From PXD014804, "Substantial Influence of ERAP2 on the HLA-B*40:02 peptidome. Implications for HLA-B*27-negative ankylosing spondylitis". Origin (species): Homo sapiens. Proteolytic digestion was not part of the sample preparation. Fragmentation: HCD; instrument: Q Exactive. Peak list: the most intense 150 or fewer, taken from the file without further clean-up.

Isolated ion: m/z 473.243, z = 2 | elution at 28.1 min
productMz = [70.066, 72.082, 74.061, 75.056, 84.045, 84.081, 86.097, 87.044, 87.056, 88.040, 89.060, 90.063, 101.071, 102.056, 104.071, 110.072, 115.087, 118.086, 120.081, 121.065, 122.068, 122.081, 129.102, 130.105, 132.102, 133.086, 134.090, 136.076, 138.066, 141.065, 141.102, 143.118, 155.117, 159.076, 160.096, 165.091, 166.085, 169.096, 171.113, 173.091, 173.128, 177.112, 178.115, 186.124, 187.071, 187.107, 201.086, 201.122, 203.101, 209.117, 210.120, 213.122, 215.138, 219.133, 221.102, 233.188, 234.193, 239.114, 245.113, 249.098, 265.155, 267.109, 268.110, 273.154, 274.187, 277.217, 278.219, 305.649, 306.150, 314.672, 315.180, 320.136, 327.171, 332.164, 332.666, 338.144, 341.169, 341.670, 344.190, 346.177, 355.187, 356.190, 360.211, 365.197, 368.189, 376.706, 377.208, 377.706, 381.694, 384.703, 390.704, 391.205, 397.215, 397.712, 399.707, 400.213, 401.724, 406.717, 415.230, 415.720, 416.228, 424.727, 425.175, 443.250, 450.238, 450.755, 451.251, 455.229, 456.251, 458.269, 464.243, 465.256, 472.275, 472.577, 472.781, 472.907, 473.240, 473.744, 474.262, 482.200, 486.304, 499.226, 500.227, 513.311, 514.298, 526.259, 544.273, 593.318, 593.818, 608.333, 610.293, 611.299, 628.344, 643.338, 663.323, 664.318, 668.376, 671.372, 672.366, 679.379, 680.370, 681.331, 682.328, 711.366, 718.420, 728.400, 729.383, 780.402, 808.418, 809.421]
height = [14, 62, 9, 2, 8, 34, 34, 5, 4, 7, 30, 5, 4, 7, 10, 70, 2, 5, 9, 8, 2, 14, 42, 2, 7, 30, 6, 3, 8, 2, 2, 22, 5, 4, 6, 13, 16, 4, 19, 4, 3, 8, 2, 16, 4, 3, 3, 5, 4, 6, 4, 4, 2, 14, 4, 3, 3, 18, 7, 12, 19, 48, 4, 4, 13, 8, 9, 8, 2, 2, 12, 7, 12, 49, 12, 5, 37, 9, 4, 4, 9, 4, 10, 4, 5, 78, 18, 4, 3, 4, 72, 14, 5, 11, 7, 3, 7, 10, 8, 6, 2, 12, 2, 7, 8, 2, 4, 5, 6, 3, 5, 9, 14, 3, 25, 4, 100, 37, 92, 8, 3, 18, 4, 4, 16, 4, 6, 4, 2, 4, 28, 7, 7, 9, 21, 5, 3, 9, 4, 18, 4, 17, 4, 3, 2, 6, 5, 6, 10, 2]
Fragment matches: y1 166.085 | y2 265.155 | y6 608.333 | y7 679.379 | y8 808.418 | b2 267.109 | b3 338.144 | b4 425.175 | b5 482.200 | b6 610.293 | b6^2 305.649 | b7 681.331 | b7^2 341.169 | b8 780.402 | b8^2 390.704 | b2-H2O 249.098 | b3-H2O 320.136 | b7-H2O 663.323 | b7-H2O^2 332.164 | b8-H2O^2 381.694 | a2 239.114 | p-H2O^2 464.243 | p^2 473.240 | internal AS-H2O 141.065 | internal AV-CO 143.118 | internal AS 159.076 | internal AV 171.113 | internal EA-CO 173.091 | internal GK 186.124 | internal EA 201.086 | internal SGK 273.154 | internal ASGK 344.190 | V immonium 72.082 | E-H2O immonium 84.045 | K-NH3 immonium 84.081 | E immonium 102.056 | H immonium 110.072 | F immonium 120.081 | b2 isotope 268.110 | b6^2 isotope 306.150 | b7-H2O^2 isotope 332.666 | b7^2 isotope 341.670 | b8^2 isotope 391.205 | p^2 isotope 473.744 | b6 isotope 611.299 | b7 isotope 682.328 | y8 isotope 809.421
Candidate: HEASGKAVF 0.99
Monoisotopic mass: 944.4716 Da
Matched intensity: 49%
Bonds covered: 8 of 8
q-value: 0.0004
Source protein: Argininosuccinate lyase (ASL, P04424)
Location: 388-396
Precursor neutral mass: 944.471 Da
Residues the ladder does not order: none